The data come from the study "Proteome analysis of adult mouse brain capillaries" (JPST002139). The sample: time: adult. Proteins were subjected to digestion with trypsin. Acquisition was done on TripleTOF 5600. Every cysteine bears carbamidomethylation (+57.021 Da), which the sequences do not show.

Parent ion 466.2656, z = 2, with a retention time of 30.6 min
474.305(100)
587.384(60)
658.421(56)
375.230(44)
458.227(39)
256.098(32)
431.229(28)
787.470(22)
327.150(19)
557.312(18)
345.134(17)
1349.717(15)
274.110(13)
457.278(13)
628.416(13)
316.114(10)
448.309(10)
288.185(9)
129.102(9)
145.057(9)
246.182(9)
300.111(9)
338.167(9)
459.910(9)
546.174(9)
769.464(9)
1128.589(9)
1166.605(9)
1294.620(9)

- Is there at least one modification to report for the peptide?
  No, none.

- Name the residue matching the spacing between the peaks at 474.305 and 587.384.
  The spacing of 113.079 matches leucine or isoleucine (L/I), whose residue mass is 113.084.

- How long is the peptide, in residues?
  It has 9 residues.

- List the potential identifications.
  1. GSEAIVSIR [0.99]

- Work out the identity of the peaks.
  345.13: b4; 375.23: y3; 457.28: y4-NH3; 458.23: b5; 474.31: y4; 587.38: y5; 658.42: y6; 769.46: y7-H2O; 787.47: y7

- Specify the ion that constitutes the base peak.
  Ion: y4. m/z: 474.305. Corresponds to the last 4 residues (VSIR), charge 1+.

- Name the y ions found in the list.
  y3, y4, y5, y6 and y7.

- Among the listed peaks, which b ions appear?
  b4 and b5.

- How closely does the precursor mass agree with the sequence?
  Referenced to the computed m/z of 466.2640, the error is +3.4 ppm.